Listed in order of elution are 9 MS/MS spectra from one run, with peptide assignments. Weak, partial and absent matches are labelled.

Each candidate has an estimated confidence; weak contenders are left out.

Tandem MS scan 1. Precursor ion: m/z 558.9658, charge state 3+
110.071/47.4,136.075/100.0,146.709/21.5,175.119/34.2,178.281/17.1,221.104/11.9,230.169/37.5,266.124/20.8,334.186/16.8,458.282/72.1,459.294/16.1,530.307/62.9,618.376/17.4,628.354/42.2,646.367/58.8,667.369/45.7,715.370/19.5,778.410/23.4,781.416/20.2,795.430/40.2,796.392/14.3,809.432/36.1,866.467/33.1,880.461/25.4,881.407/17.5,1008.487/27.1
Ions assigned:
110.071: H immonium
136.075: Y immonium
175.119: y1
334.186: y5 2+
458.282: b1
530.307: y4
618.376: a3
628.354: b3-H2O
646.367: b3
667.369: y5
778.410: y6-NH3
795.430: y6
809.432: b4
866.467: y7
880.461: b5
Best hit: [+229.1629]-K[+100.0160]TSYAQHQQVR
Probability correct: 90%
Alternative assignments: none in contention
Modified residues: a TMT 6/10/11-plex tag on the N-terminus and succinylation on K1
Elemental formula: C69[13C]4H116N21[15N]O23
Precursor mass error: +4.0 ppm
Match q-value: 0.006

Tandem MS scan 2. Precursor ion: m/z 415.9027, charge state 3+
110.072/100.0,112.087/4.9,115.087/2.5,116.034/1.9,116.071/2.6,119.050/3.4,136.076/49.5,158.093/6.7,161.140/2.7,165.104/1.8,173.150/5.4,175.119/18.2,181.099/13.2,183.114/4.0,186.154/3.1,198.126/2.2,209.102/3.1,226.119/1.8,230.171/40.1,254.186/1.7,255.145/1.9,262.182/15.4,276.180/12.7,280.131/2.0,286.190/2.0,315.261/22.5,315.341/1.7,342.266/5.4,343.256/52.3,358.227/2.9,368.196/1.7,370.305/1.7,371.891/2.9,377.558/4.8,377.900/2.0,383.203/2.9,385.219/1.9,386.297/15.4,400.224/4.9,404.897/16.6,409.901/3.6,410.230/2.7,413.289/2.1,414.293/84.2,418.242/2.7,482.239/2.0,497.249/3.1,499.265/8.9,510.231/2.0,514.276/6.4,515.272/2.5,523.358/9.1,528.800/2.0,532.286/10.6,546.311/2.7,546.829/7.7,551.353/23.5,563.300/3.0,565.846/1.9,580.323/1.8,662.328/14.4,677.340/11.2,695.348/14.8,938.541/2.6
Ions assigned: none made
Best hit: no reliable match

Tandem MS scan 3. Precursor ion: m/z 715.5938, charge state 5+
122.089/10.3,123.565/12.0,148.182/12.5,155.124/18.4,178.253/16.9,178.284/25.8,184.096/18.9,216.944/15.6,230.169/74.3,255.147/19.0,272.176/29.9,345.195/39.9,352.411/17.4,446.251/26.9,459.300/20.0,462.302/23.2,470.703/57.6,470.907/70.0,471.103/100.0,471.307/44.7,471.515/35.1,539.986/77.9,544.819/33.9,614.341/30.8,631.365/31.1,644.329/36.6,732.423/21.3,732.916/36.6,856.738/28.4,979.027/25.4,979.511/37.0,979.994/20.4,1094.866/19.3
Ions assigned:
255.147: y2-NH3
272.176: y2
345.195: b1
446.251: b2
539.986: y11 3+
544.819: y8 2+
614.341: b4
644.329: y6
979.027: y14-H2O 2+
979.511: y14-NH3 2+
Best hit: [+229.1629]-DTPAK[+100.0160]NAQK[+229.1629]SNQN[+0.9840]GK[+229.1629]DSK[+229.1629]PSSTPR
Probability correct: 25%
Alternative assignments: [+229.1629]-DTPAK[+100.0160]N[+0.9840]AQK[+229.1629]SNQNGK[+229.1629]DSK[+229.1629]PSSTPR (5%); [+229.1629]-DTPAK[+100.0160]NAQK[+229.1629]SN[+0.9840]QNGK[+229.1629]DSK[+229.1629]PSSTPR (5%)

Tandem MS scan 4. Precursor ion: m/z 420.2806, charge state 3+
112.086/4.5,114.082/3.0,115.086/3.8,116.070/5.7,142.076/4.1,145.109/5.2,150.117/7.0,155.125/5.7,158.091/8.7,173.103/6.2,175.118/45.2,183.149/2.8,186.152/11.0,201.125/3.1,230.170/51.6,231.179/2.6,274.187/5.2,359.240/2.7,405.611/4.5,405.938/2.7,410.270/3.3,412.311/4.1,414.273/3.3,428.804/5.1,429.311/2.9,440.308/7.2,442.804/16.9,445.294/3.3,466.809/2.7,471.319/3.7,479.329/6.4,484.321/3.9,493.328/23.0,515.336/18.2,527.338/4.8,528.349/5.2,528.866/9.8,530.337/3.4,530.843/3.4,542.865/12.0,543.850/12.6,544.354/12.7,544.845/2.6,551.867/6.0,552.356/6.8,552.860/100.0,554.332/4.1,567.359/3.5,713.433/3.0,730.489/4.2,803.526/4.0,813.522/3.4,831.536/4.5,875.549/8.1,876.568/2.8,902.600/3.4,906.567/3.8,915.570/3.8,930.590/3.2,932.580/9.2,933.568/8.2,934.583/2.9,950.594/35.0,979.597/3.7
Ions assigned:
112.086: R-NH3 immonium
158.091: y1-NH3
175.118: y1
230.170: tag ion
274.187: y2
410.270: y5 2+
412.311: a2
414.273: p-H2O 3+
440.308: b2
442.804: b4 2+
466.809: y6 2+
484.321: b5-H2O 2+
493.328: b5 2+
527.338: b3
542.865: b6 2+
915.570: y6-NH3
Best hit: [+229.1629]-PLSK[+229.1629]TVR
Probability correct: 98%
Alternative assignments: none in contention
Modified residues: a TMT 6/10/11-plex tag on the N-terminus and a TMT 6/10/11-plex tag on K4
Elemental formula: C51[13C]8H105N13[15N]2O14
Precursor mass error: +2.0 ppm

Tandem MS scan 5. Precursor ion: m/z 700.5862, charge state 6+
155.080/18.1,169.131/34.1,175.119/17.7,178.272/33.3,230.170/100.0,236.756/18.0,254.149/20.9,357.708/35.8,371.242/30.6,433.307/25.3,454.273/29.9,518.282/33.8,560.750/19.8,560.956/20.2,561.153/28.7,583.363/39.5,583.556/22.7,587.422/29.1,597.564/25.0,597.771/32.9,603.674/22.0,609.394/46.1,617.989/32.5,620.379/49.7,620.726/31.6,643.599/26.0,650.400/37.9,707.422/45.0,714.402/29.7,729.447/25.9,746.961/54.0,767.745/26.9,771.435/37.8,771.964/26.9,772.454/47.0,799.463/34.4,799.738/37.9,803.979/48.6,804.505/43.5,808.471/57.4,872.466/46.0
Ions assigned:
175.119: y1
230.170: tag ion
357.708: y6 2+
371.242: y3
518.282: y4
587.422: b1
609.394: b9 3+
650.400: y6-CH4SO
707.422: y7-CH4SO
714.402: y6
808.471: y8-CH4SO
872.466: y8
Best hit: [+229.1629]-K[+229.1629]PSAPK[+229.1629]K[+229.1629]GDSSAEELK[+229.1629]LATQLTGPVM[+15.9949]PVR as its M+1 isotope
Probability correct: 90%
Alternative assignments: none in contention
Modified residues: a TMT 6/10/11-plex tag on the N-terminus, a TMT 6/10/11-plex tag on K1, a TMT 6/10/11-plex tag on K6, a TMT 6/10/11-plex tag on K7, a TMT 6/10/11-plex tag on K16 and oxidation on M26
Elemental formula: C172[13C]20H327N42[15N]5O53S
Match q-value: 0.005
Organism: Homo sapiens

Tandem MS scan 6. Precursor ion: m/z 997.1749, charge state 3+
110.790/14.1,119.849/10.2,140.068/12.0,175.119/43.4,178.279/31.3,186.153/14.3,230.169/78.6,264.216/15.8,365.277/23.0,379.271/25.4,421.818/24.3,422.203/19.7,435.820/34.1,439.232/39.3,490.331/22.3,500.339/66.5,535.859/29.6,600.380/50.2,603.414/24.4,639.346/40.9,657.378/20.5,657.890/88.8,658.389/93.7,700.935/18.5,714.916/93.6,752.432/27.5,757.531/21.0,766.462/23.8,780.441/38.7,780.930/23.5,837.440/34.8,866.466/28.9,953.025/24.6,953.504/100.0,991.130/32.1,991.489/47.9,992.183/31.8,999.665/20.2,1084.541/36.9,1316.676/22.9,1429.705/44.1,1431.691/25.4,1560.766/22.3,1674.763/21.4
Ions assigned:
175.119: y1
230.169: tag ion
379.271: b3 2+
422.203: y3-NH3
435.820: b4 2+
439.232: y3
500.339: b5 2+
535.859: b6 2+
600.380: b7 2+
639.346: y5
657.890: b8 2+
658.389: b8 2+ isotope
714.916: b9 2+
752.432: y6
757.531: b3
780.441: b10 2+
837.440: b11 2+
866.466: y7
953.504: y8
999.665: b5
1084.541: y9
1674.763: y14
Best hit: [+229.1629]-GK[+229.1629]LIEAEDNMNCQMSNITVTYR as its M+1 isotope
Probability correct: 90%
Alternative assignments: none in contention

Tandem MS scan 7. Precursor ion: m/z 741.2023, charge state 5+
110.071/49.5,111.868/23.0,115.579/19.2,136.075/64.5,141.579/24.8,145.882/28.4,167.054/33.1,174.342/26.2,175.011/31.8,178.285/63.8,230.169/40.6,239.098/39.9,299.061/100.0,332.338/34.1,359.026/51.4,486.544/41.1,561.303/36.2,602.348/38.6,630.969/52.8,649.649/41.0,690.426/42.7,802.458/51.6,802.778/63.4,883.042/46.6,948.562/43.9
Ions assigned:
110.071: H immonium
136.075: Y immonium
230.169: tag ion
561.303: y5
802.458: b16 3+
883.042: b10 2+
948.562: b11 2+
Best hit: [+229.1629]-AK[+229.1629]SMK[+229.1629]FVDGLMIHSGDPVNYYVDTAVR as its M+1 isotope
Probability correct: 30%
Alternative assignments: [+229.1629]-AK[+229.1629]SMK[+229.1629]FVDGLMIHSGDPVN[+0.9840]YYVDTAVR (15%)
A deamidated peptide is hard to tell from a heavier isotope of the unmodified one.

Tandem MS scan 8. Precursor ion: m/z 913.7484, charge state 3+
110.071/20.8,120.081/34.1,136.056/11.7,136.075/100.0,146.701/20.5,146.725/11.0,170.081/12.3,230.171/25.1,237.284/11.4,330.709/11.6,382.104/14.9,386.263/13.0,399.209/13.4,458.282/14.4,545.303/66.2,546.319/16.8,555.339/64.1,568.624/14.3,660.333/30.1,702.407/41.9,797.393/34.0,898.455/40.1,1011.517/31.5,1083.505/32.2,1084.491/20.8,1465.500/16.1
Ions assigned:
110.071: H immonium
120.081: F immonium
136.075: Y immonium
230.171: tag ion
545.303: y5
555.339: b2
660.333: y6
702.407: b3
797.393: y7
898.455: y8
1011.517: y9
1083.505: b6
Best hit: [+229.1629]-PK[+100.0160]FYCDYCDTYLTHDSPSVR
Probability correct: 40%
Alternative assignments: none in contention

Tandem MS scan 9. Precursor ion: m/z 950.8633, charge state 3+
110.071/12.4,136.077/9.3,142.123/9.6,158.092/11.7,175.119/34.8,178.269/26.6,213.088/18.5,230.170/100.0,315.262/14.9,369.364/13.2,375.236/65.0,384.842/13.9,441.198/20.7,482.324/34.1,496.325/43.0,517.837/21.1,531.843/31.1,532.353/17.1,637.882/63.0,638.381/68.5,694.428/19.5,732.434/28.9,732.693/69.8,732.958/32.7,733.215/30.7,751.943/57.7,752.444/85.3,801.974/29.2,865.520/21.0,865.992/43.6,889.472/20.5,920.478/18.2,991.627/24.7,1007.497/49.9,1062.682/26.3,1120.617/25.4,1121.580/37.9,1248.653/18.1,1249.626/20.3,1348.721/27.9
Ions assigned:
136.077: Y immonium
158.092: y1-NH3
175.119: y1
230.170: tag ion
315.262: a1
375.236: y3
441.198: internal PDID
496.325: b4 2+
531.843: b5 2+
637.882: b7 2+
638.381: b7 2+ isotope
694.428: b8 2+
751.943: b9 2+
752.444: b9 2+ isotope
865.520: b11 2+
920.478: y8
991.627: b4
1007.497: y9
1062.682: b5
1248.653: y11
Best hit: [+229.1629]-LK[+229.1629]YQAPDIDVQLSSELTDSLR as its M+1 isotope
Probability correct: 98%
Alternative assignments: none in contention
Modified residues: a TMT 6/10/11-plex tag on the N-terminus and a TMT 6/10/11-plex tag on K2
Elemental formula: C120[13C]8H211N29[15N]2O41
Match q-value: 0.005
Organism: Homo sapiens

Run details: The study's record names Homo sapiens and Rattus norvegicus. Protease used: Arg-C. Acquisition details: instrument Orbitrap Fusion Lumos, fragmentation HCD.